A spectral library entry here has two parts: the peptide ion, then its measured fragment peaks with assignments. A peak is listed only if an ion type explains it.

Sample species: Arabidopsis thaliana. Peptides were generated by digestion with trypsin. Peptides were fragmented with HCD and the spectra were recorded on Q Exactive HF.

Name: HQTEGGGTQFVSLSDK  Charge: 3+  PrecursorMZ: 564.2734
120.081 100 imm F
129.102 27 y1-H2O
130.087 9 y1-NH3
147.113 36 y1
173.129 15 int. SL-CO
201.125 11 int. SL
244.128 9 y2-H2O
249.099 25 b2-NH3
262.140 29 y2
266.124 44 b2
316.165 7 y6-NH3^2
331.161 12 y3-H2O
349.172 72 y3
403.183 7 int. SLSD
462.253 25 y4
496.215 8 b4
549.288 83 y5
553.238 15 b5
610.256 13 b6
648.360 36 y6
667.281 28 b7
750.320 13 b8-H2O
795.427 30 y7
896.377 10 b9
ID confidence: 99%